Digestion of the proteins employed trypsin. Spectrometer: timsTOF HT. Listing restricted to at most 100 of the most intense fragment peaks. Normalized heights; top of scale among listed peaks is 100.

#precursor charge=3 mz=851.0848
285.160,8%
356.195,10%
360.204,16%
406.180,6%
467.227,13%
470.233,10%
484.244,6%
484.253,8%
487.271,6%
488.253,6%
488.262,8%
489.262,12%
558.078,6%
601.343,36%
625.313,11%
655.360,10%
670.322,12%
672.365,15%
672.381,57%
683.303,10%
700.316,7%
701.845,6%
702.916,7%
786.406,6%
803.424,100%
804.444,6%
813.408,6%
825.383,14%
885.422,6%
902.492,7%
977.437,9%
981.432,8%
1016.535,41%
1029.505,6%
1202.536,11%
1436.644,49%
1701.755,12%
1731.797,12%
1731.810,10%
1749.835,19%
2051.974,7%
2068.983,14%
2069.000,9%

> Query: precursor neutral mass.
Applying (m/z − 1.00728) × 3 yields 2550.233 Da.

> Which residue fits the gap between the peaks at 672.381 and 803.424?
Gap 131.043: methionine (M), residue mass 131.040.

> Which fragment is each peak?
| m/z | ion |
|---|---|
| 285.16 | b3 |
| 356.20 | b4 |
| 360.20 | y3 |
| 467.23 | b6-NH3 |
| 484.25 | b6 |
| 488.25 | y4 |
| 601.34 | y5 |
| 655.36 | y6-NH3 |
| 670.32 | b7 |
| 672.38 | y6 |
| 786.41 | y7-NH3 |
| 803.42 | y7 |
| 885.42 | b9 |
| 902.49 | y8 |
| 1016.54 | y9 |
| 1202.54 | b11 |
| 1436.64 | b13 |
| 1731.80 | b16-NH3 |

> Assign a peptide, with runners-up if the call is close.
1. GLNAGAWTNWMYAVNVMALQQGR (confidence 0.99)

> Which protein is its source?
Tail fiber protein (A0A6M4B7C7, Pseudomonas phage), residues 245 to 267.

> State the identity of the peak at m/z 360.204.
The ion y3 gives the peak at m/z 360.204; it corresponds to the last 3 residues (QGR), charge 1+.